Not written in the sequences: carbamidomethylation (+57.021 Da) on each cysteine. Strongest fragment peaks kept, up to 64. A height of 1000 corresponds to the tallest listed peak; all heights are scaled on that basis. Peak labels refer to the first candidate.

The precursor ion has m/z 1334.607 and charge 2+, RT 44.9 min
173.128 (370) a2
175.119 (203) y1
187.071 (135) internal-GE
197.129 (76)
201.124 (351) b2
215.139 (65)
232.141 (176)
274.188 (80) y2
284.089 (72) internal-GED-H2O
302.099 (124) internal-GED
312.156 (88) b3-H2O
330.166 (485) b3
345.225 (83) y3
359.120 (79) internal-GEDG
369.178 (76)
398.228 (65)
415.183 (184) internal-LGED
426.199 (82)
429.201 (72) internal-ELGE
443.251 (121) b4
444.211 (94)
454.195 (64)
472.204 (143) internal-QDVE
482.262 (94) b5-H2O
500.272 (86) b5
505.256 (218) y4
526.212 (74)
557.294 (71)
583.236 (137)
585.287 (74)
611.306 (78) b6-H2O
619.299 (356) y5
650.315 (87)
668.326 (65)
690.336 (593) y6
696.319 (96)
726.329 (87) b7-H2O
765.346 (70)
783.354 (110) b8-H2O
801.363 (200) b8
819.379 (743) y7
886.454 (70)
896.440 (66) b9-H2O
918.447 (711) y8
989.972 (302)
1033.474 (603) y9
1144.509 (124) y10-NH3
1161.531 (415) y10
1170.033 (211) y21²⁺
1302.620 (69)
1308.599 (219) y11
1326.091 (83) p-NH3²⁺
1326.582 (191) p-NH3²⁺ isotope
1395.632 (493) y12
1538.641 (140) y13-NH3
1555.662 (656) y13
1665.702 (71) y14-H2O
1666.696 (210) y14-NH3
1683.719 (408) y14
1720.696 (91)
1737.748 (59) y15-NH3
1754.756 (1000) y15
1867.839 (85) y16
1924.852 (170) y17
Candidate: SIELGEDGIAQCSFQDVEANCAVR - 99%
Mods: only the fixed ones | Intensity explained: 85% | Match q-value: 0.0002 | Measured neutral mass: 2667.199 Da | Specificity: one end was not made by the enzyme | Order not shown by the fragments: S1-I2, E6-D7

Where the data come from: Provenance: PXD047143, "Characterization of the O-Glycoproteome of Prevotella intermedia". Sample from Prevotella intermedia ATCC 25611 = DSM 20706. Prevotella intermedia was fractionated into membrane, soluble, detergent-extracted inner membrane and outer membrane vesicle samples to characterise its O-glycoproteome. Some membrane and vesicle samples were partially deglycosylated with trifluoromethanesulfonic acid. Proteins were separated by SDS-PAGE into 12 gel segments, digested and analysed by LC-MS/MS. Sample conditions: strain: ATCC 25611. Enzymatic digestion was performed using trypsin. The instrument in this experiment was Orbitrap Fusion Lumos.